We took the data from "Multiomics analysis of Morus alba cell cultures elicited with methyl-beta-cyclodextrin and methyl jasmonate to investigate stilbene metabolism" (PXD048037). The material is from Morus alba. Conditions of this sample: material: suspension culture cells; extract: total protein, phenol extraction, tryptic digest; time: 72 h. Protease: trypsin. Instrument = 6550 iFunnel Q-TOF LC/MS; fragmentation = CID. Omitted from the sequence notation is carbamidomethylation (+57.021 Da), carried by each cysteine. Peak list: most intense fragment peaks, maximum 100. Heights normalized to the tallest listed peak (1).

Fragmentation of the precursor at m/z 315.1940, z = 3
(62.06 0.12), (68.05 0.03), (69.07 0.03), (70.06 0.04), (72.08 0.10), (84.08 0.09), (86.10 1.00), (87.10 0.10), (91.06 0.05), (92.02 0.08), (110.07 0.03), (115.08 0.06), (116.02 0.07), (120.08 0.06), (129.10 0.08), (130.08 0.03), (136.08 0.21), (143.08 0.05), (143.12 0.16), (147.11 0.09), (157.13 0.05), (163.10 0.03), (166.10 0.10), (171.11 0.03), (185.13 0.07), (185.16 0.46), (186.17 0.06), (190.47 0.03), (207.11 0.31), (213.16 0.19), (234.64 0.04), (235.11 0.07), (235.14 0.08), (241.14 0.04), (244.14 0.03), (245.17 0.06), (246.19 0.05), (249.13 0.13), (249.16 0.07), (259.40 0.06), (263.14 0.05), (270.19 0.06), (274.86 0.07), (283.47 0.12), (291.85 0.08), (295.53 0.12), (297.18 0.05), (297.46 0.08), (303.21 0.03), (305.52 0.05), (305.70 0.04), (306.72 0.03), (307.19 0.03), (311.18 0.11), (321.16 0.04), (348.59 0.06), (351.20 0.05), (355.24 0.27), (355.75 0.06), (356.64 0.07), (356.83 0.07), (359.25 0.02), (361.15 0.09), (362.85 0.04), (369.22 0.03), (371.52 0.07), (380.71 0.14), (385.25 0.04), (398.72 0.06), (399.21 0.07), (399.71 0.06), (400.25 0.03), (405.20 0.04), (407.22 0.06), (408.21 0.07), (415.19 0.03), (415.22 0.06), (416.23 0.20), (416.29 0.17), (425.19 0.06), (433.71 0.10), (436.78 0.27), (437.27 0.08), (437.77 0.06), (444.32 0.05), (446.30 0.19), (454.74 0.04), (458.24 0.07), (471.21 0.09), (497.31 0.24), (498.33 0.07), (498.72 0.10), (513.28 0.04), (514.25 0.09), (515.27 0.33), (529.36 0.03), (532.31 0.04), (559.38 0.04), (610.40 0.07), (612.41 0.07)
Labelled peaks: y_1 (147.11) | y_4 (497.31) | y_4++ (249.16) | y_5 (610.40) | y_5++ (305.70) | y_6++ (355.24) | b_2 (235.11) | a_2 (207.11) | immonium P (70.06) | immonium V (72.08) | immonium K-NH3 (84.08) | immonium L/I (86.10) | immonium Y (136.08)
Peptide: AYVLPRPK
Estimated confidence: high, 90%
Theoretical neutral mass: 942.5651 Da | Cleavages seen: 4 of 7 | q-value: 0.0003 | From protein: 60S ribosomal protein L4 (L484_003849, W9S2S7) | Residues: 283-290 | Measured neutral mass: 942.560 Da